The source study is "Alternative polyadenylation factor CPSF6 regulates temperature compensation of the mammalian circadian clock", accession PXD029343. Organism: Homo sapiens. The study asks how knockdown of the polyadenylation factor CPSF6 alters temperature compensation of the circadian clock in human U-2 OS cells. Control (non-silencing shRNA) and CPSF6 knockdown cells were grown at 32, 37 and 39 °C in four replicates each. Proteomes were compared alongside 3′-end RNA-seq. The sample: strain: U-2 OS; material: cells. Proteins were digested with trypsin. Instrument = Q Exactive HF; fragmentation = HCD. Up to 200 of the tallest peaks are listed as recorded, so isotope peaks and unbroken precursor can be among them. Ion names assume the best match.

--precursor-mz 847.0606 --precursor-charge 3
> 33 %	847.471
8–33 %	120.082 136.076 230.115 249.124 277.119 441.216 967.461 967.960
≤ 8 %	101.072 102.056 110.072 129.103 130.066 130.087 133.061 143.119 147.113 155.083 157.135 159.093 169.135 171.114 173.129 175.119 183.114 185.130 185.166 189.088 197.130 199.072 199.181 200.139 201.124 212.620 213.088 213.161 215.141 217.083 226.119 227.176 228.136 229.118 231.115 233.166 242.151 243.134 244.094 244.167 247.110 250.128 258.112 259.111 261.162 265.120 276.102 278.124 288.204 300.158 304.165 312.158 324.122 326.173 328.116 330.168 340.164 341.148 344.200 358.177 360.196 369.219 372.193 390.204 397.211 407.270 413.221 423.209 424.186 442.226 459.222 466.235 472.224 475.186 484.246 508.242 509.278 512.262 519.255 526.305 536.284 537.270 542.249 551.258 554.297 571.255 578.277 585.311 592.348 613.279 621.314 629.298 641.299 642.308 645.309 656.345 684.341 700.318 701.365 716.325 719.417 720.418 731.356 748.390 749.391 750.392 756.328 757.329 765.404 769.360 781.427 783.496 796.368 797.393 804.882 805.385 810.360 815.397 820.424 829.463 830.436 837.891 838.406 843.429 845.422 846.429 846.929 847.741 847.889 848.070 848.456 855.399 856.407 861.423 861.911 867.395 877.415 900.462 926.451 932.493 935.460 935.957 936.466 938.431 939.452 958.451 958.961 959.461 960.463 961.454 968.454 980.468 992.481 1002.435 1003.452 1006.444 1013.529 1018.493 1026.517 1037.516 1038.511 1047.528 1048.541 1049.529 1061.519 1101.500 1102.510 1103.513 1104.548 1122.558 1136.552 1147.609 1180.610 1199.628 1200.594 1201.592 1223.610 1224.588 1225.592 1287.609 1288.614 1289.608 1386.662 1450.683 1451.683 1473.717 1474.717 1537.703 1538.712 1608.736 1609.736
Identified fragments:
a(2): 249.12
b(2): 277.12
y(17)(2+): 967.46
y(3): 441.22
immonium F: 120.08
immonium Y: 136.08
y(17)(2+) M+1: 967.96
int. PD: 213.09
y(8): 1002.44
y(1): 175.12
y(9): 1101.50
int. SE: 217.08
int. PDL: 326.17
y(6): 756.33
y(11): 1287.61
y(17)(2+) M+2: 968.45
int. LS-18: 183.11
int. PDLA: 397.21
b(2)-18: 259.11
y(13): 1537.70
y(7): 855.40
int. LS: 201.12
y(5): 641.30
int. LSE: 330.17
y(8)-64: 938.43
y(9) M+1: 1102.51
immonium H: 110.07
int. SE-18: 199.07
b(3)-18: 372.19
y(11)-64: 1223.61
a(1): 102.06
y(9)-64(2+): 519.26
y(17)-64(2+): 935.46
b(4)-18: 459.22
int. FL: 261.16
y(12): 1450.68
b(3): 390.20
y(4): 512.26
y(10): 1200.59
y(3)-17: 424.19
b(2) M+1: 278.12
y(13) M+1: 1538.71
y(11) M+1: 1288.61
int. LA: 185.13
int. LS-28: 173.13
y(12) M+1: 1451.68
y(14)(2+): 804.88
y(10) M+1: 1201.59
y(15)(2+): 861.42
int. LSE-18: 312.16
y(7) M+1: 856.41
y(3)-18: 423.21
int. PDLAS: 484.25
int. FL-28: 233.17
y(12)-64: 1386.66
y(2): 304.17
y(17)-18(2+): 958.45
y(17)-64(2+) M+1: 935.96
y(14) M+1: 1609.74
y(14)(2+) M+1: 805.39
y(17)-18(2+) M+1: 958.96
y(9)(2+): 551.26
y(11) M+2: 1289.61
y(14): 1608.74
y(13)(2+): 769.36
y(9)-18(2+): 542.25
y(9) M+2: 1103.51
int. SE-28: 189.09
y(6) M+1: 757.33
y(17)-64(2+) M+2: 936.47
y(17)-18(2+) M+2: 959.46
int. DL: 229.12
int. DLA: 300.16
int. LA-28: 157.14
a(2) M+1: 250.13
y(14)-17(2+): 796.37
y(5) M+1: 642.31
Possible peptides:
  EFLSEPDLASYSVVM(+15.99)VDEAHER - very high
Formula: C110H167N27O40S | Mass error: +0.6 ppm | Intensity explained: 45% | Bonds covered: 18 of 21 | Source protein: Pre-mRNA-splicing factor ATP-dependent RNA helicase DHX16 (DHX16, O60231) | Residues: 504-525 | Species: Homo sapiens | Measured neutral mass: 2538.160 Da | Order taken from the database: E1-F2, S4-E5, P6-D7